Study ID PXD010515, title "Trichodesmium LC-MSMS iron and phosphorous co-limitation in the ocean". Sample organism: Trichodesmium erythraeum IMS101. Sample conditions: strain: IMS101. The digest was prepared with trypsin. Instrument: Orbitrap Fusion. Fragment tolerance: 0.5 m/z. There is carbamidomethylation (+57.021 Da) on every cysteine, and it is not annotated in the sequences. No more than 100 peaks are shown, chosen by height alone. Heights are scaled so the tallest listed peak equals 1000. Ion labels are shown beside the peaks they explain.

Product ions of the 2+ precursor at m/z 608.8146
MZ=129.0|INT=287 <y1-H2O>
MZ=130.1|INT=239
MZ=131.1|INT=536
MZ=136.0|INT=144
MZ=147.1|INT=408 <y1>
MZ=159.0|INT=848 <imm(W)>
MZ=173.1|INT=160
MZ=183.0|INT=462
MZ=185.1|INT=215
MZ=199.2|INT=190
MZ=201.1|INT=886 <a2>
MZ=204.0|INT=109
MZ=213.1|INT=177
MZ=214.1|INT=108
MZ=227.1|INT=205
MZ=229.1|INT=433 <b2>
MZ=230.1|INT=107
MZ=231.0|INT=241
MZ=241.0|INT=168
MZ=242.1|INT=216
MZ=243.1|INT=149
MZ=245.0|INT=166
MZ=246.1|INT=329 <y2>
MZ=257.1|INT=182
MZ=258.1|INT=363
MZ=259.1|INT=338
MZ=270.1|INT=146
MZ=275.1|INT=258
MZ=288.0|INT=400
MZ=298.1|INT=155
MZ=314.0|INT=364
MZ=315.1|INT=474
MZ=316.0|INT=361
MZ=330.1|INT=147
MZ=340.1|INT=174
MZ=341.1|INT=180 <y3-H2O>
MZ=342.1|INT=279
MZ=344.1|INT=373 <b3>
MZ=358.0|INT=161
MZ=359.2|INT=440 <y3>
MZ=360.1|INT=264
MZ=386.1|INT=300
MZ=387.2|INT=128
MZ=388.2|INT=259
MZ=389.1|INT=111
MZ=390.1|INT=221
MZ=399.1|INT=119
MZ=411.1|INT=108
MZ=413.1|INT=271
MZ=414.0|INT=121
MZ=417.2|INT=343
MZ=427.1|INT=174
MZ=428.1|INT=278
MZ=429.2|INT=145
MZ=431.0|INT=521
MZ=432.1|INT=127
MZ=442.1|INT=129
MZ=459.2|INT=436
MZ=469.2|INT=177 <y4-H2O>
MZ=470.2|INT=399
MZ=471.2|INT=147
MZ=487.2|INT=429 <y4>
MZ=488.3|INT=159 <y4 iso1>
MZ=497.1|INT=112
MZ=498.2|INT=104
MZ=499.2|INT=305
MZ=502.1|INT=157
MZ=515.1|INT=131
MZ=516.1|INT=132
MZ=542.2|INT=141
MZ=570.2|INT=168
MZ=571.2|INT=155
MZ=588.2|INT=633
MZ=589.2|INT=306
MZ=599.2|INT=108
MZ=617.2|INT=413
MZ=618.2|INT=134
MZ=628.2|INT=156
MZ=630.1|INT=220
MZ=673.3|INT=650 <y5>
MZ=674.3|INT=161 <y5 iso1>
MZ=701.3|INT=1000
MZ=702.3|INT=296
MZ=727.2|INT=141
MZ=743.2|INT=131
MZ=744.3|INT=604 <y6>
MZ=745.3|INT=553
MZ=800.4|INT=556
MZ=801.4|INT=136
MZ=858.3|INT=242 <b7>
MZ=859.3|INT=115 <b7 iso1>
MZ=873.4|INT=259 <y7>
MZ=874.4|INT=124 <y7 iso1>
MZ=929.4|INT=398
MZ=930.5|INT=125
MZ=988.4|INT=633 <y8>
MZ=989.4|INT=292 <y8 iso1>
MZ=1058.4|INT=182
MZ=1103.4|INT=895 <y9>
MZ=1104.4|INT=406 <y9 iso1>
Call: IDDEAWQIVK
Reliability: 99%
Mass error: +0.9 ppm
Explained intensity: 33%
Cleavages seen: 9 of 9
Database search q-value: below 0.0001
From protein: Transcription termination/antitermination protein NusG (nusG, Q119S5)
Residues: 109-118
Protein's organism: Trichodesmium erythraeum
Precursor neutral mass: 1215.615 Da